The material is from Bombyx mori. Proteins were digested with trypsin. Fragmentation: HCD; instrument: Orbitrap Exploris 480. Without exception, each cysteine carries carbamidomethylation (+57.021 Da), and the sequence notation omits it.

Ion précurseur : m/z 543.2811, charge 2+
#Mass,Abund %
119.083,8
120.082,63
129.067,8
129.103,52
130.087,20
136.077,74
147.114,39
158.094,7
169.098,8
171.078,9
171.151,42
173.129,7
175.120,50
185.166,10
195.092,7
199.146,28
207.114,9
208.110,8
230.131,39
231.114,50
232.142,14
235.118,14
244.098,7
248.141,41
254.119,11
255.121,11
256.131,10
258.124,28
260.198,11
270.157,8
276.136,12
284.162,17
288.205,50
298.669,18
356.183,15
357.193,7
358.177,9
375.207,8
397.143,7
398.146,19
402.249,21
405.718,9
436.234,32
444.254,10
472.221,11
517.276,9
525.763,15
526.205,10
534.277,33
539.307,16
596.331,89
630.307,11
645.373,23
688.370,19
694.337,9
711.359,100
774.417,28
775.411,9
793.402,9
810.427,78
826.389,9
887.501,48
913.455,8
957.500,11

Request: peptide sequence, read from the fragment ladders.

For precursor m/z 543.2811 and charge 2+: neutral mass 1084.548 Da.

We read the y series from the C-terminus, starting from water plus a proton (19.018):
y1 175.120: +156.102 = R
y2 288.205: +113.085 = L/I
y3 402.249: +114.044 = N
y4 539.307: +137.058 = H
y5 596.331: +57.024 = G
y6 711.359: +115.028 = a mass that would fit D
y7 810.427: +99.068 = V
y8 957.500: +147.073 = F
MH+ exceeds the last y ion by 128.05, corresponding to Q

b ions in order from the N-terminus, measured from a proton (1.007):
b2 276.136: +275.129 = tentatively F + Q, or K + M(+15.99), order unknown
b3 375.207: +99.071 = V

These steps get as far as QFV<115.028>GHNLR, leaving the gaps open. L = Leu or Ile.

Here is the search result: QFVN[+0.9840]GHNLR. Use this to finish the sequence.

115.028 = N[+0.9840] (calculated 115.027)
Calculated mass 1084.541 Da; observed 1084.548 Da.

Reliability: 99%
Peak annotations:
- F immonium, 120.082
- y1-NH3, 158.094
- y1, 175.120
- a2, 248.141
- b2-H2O, 258.124
- y4^2, 270.157
- b2, 276.136
- y2, 288.205
- y5^2, 298.669
- y6^2, 356.183
- b3-H2O, 357.193
- b3-NH3, 358.177
- b3, 375.207
- y3, 402.249
- y7^2, 405.718
- b4-H2O, 472.221
- p-H2O^2, 534.277
- y4, 539.307
- y5, 596.331
- y6-NH3, 694.337
- y6, 711.359
- y7-NH3, 793.402
- y7, 810.427
- y8, 957.500